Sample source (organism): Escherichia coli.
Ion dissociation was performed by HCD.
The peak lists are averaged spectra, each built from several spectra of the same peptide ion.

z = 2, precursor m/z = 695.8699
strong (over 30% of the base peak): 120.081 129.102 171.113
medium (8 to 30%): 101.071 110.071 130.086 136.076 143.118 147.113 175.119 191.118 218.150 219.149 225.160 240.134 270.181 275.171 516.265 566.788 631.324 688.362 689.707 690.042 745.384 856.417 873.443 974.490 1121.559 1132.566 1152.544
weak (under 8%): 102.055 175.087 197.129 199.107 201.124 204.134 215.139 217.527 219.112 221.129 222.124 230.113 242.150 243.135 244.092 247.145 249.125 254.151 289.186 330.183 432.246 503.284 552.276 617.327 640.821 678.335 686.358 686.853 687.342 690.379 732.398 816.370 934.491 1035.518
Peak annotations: y1 147.113, y2 218.150, y3 289.186, y4 432.246, y5 503.284, y6 617.327, y7 688.362, y8 745.384, y9 873.443, y10 974.490, y11 1121.559, b2 171.113, b3 270.181, y1-18 129.102, y1-17 130.086, y2-17 201.124, y9-17 856.417, y11-18^2 552.276, a2 143.118, internal-VF-28 219.149, internal-FT-28 221.129, internal-TQ 230.113, internal-VF 247.145, internal-FT 249.125, Imm-Q 101.071, Imm-F 120.081
Candidate: VAVFTQGANAE[Methyl]AAK
Match probability: 0.99
Not ruled out: -
Calculated monoisotopic mass: 1389.7252 Da | Explained intensity: 58% | Cleavages seen: 12 of 13 | From protein: Large ribosomal subunit protein uL1 (rplA, P0A7L0) | Taxon: Escherichia coli